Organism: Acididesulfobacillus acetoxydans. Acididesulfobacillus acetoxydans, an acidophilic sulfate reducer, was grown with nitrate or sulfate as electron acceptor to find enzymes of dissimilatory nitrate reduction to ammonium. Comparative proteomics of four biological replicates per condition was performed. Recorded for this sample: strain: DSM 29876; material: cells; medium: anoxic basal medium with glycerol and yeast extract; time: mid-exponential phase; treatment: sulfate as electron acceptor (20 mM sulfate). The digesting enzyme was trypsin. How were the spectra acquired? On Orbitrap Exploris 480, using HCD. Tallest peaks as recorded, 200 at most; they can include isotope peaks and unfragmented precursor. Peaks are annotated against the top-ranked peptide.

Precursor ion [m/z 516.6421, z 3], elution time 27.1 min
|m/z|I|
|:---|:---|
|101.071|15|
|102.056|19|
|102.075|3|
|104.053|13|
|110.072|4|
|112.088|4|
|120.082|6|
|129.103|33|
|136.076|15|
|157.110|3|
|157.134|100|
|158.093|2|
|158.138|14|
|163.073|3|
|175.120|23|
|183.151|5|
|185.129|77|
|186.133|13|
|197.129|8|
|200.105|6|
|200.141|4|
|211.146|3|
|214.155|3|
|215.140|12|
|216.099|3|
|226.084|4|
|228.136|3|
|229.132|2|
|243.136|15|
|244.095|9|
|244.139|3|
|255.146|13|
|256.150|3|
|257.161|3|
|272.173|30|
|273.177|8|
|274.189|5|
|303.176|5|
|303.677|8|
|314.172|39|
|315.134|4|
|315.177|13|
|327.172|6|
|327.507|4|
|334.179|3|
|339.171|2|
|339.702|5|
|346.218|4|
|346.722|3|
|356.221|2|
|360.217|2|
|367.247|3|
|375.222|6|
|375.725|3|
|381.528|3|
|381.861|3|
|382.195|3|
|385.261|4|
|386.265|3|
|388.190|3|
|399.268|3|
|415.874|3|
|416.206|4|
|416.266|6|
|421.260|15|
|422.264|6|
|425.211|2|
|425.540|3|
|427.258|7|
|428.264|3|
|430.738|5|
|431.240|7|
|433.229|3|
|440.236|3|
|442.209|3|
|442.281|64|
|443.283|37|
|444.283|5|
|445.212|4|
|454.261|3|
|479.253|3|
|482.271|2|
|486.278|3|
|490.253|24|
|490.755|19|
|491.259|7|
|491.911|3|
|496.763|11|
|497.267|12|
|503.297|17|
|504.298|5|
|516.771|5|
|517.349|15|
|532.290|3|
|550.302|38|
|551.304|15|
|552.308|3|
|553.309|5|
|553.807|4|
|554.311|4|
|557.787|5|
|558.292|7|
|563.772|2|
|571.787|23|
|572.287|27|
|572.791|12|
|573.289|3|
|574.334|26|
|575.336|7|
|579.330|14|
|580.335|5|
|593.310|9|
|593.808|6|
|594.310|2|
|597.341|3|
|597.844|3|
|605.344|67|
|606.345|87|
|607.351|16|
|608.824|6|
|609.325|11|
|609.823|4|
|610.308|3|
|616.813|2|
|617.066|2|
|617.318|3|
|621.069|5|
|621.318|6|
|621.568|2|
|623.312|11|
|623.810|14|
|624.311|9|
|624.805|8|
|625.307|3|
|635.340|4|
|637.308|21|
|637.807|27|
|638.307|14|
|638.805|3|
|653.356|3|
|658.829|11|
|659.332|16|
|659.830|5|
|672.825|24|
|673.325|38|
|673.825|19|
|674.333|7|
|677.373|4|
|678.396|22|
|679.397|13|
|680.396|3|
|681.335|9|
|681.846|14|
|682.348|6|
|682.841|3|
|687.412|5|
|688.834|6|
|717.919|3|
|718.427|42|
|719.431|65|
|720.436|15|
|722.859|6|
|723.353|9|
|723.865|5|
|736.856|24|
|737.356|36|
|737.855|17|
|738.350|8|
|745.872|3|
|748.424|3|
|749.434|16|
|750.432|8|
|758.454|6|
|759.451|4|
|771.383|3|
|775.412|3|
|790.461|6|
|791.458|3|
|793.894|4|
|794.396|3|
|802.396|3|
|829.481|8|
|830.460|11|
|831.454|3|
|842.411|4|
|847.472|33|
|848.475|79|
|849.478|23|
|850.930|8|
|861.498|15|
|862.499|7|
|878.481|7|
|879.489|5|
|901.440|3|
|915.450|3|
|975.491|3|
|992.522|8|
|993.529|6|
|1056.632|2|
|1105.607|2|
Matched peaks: {"175.120": "y(1)", "416.266": "y(4)", "503.297": "y(5)", "574.334": "y(6)", "687.412": "y(7)", "758.454": "y(8)", "829.481": "y(9)", "1056.632": "y(11)", "597.341": "y(12)^2", "717.919": "y(15)^2", "185.129": "b(2)", "606.345": "b(6)", "303.677": "b(6)^2", "719.431": "b(7)", "360.217": "b(7)^2", "790.461": "b(8)", "861.498": "b(9)", "157.110": "y(1)-H2O", "158.093": "y(1)-NH3", "229.132": "y(2)-NH3", "486.278": "y(5)-NH3", "678.396": "b(15)-H2O^2", "157.134": "a(2)", "216.099": "internal ASG", "110.072": "H immonium", "112.088": "R-NH3 immonium", "158.138": "a(2) iso1", "186.133": "b(2) iso1", "504.298": "y(5) iso1", "575.336": "y(6) iso1", "597.844": "y(12)^2 iso1", "607.351": "b(6) iso1", "720.436": "b(7) iso1", "759.451": "y(8) iso1", "791.458": "b(8) iso1", "862.499": "b(9) iso1"}
Best match: IAAVHNIAAIASGIAR - 99%
PTMs: none
Monoisotopic mass: 1546.8944 Da
Mass error: +6.5 ppm
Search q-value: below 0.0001
Source protein: glutamate synthase (NADPH) (DEACI_1341, A0A8S0W2H4)
Taxon: Acididesulfobacillus acetoxydans
Precursor neutral mass: 1546.904 Da
Order taken from the database: A3-V4, G13-A15
Likely also present: PIRPDERDYMAQINEAKEFVR [z=5] - b(2) 211.146, y(2) 274.189, b(3) 367.247, y(3) 421.260, y(4) 550.302, b(5) 579.330, y(6) 749.434, y(7) 878.481, y(8) 992.522, y(9) 1105.607